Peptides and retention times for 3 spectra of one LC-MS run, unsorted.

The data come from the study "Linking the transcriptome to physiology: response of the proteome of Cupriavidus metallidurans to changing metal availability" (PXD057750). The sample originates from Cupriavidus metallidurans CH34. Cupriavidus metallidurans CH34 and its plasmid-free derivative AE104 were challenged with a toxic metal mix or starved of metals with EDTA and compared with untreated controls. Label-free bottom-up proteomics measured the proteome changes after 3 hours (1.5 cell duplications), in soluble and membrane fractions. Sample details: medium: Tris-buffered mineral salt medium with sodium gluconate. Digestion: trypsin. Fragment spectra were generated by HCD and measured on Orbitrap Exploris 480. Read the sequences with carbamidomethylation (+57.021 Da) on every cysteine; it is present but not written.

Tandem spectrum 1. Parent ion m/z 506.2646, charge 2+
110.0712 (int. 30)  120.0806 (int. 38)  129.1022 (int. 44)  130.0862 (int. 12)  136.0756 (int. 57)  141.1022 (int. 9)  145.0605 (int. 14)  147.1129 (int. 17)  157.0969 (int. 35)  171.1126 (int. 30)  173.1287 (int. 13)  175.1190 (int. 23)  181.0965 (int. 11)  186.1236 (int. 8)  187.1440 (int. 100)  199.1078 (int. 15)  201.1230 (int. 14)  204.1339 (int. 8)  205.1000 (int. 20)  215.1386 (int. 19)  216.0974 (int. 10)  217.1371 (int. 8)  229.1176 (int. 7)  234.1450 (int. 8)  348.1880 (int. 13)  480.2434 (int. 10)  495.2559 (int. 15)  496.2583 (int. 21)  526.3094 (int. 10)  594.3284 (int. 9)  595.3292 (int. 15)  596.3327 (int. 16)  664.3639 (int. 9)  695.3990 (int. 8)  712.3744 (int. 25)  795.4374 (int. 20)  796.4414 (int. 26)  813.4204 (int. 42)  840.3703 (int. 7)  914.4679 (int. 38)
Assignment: PTTGETHLR, 99%
Annotation: H immonium = 110.0712, a2 = 171.1126, y1 = 175.1190, b2-H2O = 181.0965, b2 = 199.1078, y4 = 526.3094, y6 = 712.3744, y7 = 813.4204, y8 = 914.4679
Recorded at 65.6 min

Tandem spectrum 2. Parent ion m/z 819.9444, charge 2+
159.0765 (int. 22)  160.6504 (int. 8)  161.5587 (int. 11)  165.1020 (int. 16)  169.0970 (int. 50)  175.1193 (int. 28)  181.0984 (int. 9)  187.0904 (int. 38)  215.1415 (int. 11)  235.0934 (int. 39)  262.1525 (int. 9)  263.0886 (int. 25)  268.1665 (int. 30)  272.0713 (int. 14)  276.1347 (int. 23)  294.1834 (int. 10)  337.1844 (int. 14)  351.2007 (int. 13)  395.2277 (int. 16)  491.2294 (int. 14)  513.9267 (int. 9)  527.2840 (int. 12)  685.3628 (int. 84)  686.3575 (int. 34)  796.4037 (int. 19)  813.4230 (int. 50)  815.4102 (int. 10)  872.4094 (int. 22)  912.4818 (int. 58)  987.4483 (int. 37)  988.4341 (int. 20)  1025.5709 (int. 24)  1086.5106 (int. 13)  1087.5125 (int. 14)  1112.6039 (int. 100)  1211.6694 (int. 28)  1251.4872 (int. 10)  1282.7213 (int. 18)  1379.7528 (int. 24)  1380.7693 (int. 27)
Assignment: SATPAVSLVQPGASPTR, 99%
Annotation: b2 = 159.0765, int. PA = 169.0970, y1 = 175.1193, int. PAV = 268.1665, b6 = 527.2840, y7 = 685.3628, y8-NH3 = 796.4037, y8 = 813.4230, y9 = 912.4818, y10 = 1025.5709, y11 = 1112.6039, y12 = 1211.6694, y13 = 1282.7213, y14 = 1379.7528
Recorded at 65.2 min

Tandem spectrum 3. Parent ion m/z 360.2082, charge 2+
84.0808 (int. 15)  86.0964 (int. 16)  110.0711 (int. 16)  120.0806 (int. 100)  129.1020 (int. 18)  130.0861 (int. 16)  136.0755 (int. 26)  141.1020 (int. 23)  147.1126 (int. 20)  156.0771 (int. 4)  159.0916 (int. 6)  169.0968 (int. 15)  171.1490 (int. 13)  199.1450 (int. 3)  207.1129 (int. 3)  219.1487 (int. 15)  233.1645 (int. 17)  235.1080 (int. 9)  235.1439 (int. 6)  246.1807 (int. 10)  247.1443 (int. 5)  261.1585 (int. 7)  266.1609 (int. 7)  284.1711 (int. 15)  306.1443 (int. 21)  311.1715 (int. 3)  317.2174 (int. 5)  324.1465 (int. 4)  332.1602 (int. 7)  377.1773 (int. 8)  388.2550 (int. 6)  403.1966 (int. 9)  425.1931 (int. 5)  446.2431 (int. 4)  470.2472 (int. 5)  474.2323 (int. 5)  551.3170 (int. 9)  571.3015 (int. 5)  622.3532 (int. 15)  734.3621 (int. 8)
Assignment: PAYAAVK, 99%
Annotation: K-NH3 immonium = 84.0808, y1-H2O = 129.1020, y1-NH3 = 130.0861, Y immonium = 136.0755, a2 = 141.1020, y1 = 147.1126, b2 = 169.0968, y2 = 246.1807, int. AYA = 306.1443, y3 = 317.2174, b3 = 332.1602, y4 = 388.2550, b4 = 403.1966, b5 = 474.2323, y5 = 551.3170, y6 = 622.3532
Recorded at 64.5 min